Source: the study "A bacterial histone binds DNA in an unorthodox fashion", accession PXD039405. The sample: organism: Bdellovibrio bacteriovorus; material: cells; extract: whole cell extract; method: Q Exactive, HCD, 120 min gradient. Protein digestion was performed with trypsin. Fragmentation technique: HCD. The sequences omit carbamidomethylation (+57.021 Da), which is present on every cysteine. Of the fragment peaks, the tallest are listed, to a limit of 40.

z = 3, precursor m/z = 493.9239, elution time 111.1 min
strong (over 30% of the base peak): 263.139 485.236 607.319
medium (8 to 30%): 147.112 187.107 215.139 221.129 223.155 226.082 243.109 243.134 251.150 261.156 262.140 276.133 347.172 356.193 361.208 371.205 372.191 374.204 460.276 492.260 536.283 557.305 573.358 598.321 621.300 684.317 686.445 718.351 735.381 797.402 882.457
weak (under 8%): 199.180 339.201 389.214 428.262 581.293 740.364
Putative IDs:
* LENQIFQAFQNK, probability 99%
Calculated monoisotopic mass: 1478.7518 Da | Mass error: -1.3 ppm | Share of listed intensity explained: 41% | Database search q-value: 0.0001 | Precursor neutral mass: 1478.750 Da | Order not fixed by the main ion series: L1-E2, N3-Q4
Fragment ions: 147.11 is y_1; 261.16 is y_2; 389.21 is y_3; 536.28 is y_4; 607.32 is y_5; 735.38 is y_6; 882.46 is y_7; 243.13 is b_2; 485.24 is b_4; 598.32 is b_5; 371.21 is y_3-18; 372.19 is y_3-17; 718.35 is y_6-17; 581.29 is b_5-17; 215.14 is a_2; 347.17 is int. FQA; 356.19 is int. NQI